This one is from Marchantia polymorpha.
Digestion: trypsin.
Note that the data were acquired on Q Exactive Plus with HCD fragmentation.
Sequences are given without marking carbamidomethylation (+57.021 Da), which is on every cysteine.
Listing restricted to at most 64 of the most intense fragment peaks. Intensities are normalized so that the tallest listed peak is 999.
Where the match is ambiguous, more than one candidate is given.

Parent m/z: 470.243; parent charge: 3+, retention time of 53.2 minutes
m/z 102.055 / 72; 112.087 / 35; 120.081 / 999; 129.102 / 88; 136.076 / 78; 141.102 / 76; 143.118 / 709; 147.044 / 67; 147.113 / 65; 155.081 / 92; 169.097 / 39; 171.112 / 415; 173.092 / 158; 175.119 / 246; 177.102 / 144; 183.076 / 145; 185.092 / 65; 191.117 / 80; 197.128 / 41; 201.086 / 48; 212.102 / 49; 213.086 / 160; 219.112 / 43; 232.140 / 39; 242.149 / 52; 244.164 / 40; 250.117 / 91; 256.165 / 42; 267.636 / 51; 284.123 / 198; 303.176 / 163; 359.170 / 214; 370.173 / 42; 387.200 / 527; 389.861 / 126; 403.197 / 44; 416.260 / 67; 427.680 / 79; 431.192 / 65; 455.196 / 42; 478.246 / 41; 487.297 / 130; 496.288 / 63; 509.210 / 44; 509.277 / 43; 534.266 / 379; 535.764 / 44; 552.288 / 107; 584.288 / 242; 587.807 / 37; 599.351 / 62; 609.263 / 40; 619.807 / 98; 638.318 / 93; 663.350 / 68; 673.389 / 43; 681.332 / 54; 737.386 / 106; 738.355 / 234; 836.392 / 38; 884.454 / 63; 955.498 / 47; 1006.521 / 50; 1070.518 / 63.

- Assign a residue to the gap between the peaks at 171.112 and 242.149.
  Taking the difference yields 71.037, in agreement with alanine (A), residue mass 71.037.

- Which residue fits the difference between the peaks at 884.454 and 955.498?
  The spacing comes out at 71.044. That corresponds to alanine (A), residue mass 71.037.

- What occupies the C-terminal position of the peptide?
  K = lysine.

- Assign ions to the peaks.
  102.055	imm(E)
120.081	imm(F)
129.102	y1-H2O+
143.118	a2+
147.113	y1+
171.112	b2+
242.149	b3+
284.123	APD internal
389.861	y10+++
431.192	PDAF internal
478.246	y8++
509.277	y4+
535.764	y9++
552.288	y10-CH4SO++
584.288	y10++
587.807	y11-CH4SO++
619.807	y11++
638.318	y5+
673.389	y6-CH4SO+
737.386	y6+
884.454	y7+
955.498	y8+
1006.521	y9-CH4SO+
1070.518	y9+

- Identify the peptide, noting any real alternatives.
  GLAPDAFVESM[Oxidation]KK
Match confidence: 99%